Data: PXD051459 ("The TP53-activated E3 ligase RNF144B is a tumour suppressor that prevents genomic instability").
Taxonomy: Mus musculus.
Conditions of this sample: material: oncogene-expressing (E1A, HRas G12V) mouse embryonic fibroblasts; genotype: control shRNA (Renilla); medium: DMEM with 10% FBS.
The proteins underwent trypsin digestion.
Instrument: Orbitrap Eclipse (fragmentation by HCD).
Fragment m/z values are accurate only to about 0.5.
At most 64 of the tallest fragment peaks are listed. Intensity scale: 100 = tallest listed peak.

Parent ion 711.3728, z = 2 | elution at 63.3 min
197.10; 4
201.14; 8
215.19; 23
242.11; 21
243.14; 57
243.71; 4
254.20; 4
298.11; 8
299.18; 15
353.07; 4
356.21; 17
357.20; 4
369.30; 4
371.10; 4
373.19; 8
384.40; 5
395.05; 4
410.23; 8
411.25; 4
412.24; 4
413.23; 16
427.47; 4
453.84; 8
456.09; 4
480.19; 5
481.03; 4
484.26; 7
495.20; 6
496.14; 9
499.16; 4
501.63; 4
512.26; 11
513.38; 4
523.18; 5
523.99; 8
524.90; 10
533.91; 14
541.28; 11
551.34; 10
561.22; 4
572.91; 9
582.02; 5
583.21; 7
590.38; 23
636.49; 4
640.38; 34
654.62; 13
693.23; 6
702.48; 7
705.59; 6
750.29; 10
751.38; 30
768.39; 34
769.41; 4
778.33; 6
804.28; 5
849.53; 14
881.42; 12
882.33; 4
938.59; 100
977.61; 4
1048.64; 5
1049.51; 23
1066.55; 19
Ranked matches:
#1 LELQGIQGAVDHAA (confidence 0.99)
Modifications: none
Calculated monoisotopic mass: 1420.7310 Da
Backbone bonds with an ion: 10 of 13
From protein: Glyoxalase domain-containing protein 4 (Glod4, Q9CPV4)
Protein positions: 184-197
Protein's organism: Mus musculus
Measured neutral mass: 1420.731 Da
Peptide ends: one end was not made by the enzyme
Residues the ladder does not order: L1-E2, H12-A14
Ion assignments: a2 215.19 | b2 243.14 | y3 298.11 | b3 356.21 | b3 M+1 357.20 | y4 413.23 | b4 484.26 | y5-NH3 495.20 | y5 512.26 | y11-H2O++ 524.90 | y11++ 533.91 | b5 541.28 | y6 583.21 | y12++ 590.38 | b6-H2O 636.49 | y7 640.38 | parent-H2O++ 702.48 | y8-H2O 750.29 | y8-NH3 751.38 | y8 768.39 | y8 M+1 769.41 | y9 881.42 | y9 M+1 882.33 | y10 938.59 | y11-NH3 1049.51 | y11 1066.55